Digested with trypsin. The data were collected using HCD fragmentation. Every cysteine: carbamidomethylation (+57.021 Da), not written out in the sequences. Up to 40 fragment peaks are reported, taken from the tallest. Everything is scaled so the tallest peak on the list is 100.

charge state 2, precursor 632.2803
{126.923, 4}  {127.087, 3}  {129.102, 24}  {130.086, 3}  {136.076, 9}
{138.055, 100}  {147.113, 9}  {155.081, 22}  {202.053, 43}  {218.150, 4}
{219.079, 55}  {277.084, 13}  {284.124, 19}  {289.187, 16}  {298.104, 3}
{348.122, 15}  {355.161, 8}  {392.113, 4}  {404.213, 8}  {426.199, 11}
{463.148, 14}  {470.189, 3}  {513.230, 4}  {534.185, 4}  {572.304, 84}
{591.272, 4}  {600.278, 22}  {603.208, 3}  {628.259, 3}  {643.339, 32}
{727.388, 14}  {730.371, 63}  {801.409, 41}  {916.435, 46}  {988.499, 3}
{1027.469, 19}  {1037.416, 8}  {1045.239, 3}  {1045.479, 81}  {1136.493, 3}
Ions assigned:
129.102 → y1-H2O
130.086 → y1-NH3
147.113 → y1
155.081 → b2-CH4SO
218.150 → y2
219.079 → b2
277.084 → internal-M(+15.99)E
284.124 → b3-CH4SO
289.187 → y3
348.122 → b3
355.161 → internal-APAD
392.113 → internal-M(+15.99)ED
404.213 → y4
426.199 → internal-PADAA
463.148 → b4
470.189 → b5-CH4SO
534.185 → b5
572.304 → y6
600.278 → parent-CH4SO(2+)
603.208 → b6-H2O
628.259 → b7-CH4SO
643.339 → y7
730.371 → y8
801.409 → y9
916.435 → y10
1027.469 → y11-H2O
1045.479 → y11
Sequence: AM(+15.99)EDASAPADAAK, probability 0.99
Molecular formula: C50H82N14O22S
Theoretical neutral mass: 1262.5449 Da
Mass error: +0.9 ppm
Intensity explained: 76%
Cleavages seen: 10 of 12
Neutral mass: 1262.546 Da
Stretches of unproven order: A1-M2, P8-A9